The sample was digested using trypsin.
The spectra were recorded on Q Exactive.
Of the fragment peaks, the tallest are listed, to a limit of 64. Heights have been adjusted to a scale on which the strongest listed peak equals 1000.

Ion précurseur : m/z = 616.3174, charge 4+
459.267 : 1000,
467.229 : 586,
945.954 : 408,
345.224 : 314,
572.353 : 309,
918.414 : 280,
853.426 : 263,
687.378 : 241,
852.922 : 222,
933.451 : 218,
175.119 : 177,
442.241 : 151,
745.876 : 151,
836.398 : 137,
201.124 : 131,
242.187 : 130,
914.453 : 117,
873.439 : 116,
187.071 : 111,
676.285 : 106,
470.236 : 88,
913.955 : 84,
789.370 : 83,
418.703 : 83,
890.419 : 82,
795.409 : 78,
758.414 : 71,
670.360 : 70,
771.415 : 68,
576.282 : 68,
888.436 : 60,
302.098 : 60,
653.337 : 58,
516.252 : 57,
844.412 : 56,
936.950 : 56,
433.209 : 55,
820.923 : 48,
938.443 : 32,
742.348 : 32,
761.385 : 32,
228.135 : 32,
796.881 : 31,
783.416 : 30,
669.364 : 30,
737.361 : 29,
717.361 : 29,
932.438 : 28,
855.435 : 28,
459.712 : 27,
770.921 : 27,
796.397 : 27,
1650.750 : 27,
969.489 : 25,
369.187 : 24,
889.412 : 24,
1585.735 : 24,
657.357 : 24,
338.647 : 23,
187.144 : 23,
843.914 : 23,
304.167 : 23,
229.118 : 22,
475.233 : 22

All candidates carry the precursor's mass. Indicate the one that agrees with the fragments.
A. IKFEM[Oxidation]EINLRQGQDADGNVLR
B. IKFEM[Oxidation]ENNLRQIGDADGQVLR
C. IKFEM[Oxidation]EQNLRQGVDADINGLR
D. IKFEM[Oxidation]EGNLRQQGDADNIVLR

C = IKFEM[Oxidation]EQNLRQGVDADINGLR. Tally of matched b and y ions: 2 for A, 10 for B, 17 for C and 3 for D.

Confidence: very high
Matched peaks:
y1: 175.119
int. DA: 187.071
int. DI-CO: 201.124
int. NL: 228.135
int. DI: 229.118
b2: 242.187
int. DAD: 302.098
y3: 345.224
y4-NH3: 442.241
y4: 459.267
y5: 572.353
b10 2+: 653.337
y12 2+: 657.357
y6-H2O: 669.364
y6-NH3: 670.360
y6: 687.378
b11 2+: 717.361
b12-NH3 2+: 737.361
b12 2+: 745.876
y7: 758.414
y14 2+: 770.921
b13 2+: 795.409
b14-H2O 2+: 843.914
b14-NH3 2+: 844.412
b14 2+: 852.922
b14 2+ M+1: 853.426
y8-H2O: 855.435
y8: 873.439
b15 2+: 888.436
b16-H2O 2+: 936.950
b16 2+: 945.954